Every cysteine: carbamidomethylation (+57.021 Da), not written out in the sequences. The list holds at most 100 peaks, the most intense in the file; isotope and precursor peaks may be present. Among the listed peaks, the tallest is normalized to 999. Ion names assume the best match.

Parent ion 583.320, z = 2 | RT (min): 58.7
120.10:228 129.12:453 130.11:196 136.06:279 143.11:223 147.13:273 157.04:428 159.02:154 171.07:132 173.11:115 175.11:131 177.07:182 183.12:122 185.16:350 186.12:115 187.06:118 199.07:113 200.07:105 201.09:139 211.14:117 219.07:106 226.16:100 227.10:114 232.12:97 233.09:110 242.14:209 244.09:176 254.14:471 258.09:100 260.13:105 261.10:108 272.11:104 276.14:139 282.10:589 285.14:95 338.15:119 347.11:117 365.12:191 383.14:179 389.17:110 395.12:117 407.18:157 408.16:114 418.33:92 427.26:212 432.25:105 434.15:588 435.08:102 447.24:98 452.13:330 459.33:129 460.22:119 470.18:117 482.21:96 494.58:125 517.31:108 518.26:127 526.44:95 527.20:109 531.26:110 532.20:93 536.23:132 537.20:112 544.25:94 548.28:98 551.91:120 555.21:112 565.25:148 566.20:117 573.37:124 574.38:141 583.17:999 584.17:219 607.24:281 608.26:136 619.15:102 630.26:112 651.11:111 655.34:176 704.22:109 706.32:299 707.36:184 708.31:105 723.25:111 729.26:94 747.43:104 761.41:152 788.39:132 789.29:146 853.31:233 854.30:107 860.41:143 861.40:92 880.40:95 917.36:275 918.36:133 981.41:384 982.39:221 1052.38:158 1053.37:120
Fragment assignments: {"147.13": "y(1)", "260.13": "y(2)", "407.18": "y(3)", "536.23": "y(4)", "607.24": "y(5)", "706.32": "y(6)", "853.31": "y(7)", "427.26": "y(7) 2+", "981.41": "y(9)", "1052.38": "y(10)", "185.16": "b(2)", "242.14": "b(3)", "630.26": "b(7)", "129.12": "y(1)-H2O", "389.17": "y(3)-H2O", "157.04": "a(2)", "285.14": "a(4)", "574.38": "prec-H2O 2+", "120.10": "F immonium", "608.26": "y(5) 13C", "854.30": "y(7) 13C", "982.39": "y(9) 13C", "1053.37": "y(10) 13C"}
What it could be:
1. LAGAM[Oxidation]VAEFIK: very high
Mods: oxidation on M5
Theoretical neutral mass: 1164.6213 Da
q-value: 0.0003
Observed mass: 1164.625 Da

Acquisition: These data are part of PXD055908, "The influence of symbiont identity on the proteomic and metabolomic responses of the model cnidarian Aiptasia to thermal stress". Material from Exaiptasia diaphana was analysed. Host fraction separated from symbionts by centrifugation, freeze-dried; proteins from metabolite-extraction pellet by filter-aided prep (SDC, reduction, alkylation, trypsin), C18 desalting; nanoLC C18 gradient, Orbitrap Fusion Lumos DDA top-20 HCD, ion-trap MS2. The sample: material: host tissue fraction (symbionts removed). The proteins were cleaved with trypsin. The mass spectrometer used was Orbitrap Fusion Lumos, with HCD as the fragmentation method. Fragment tolerance: 0.5 m/z.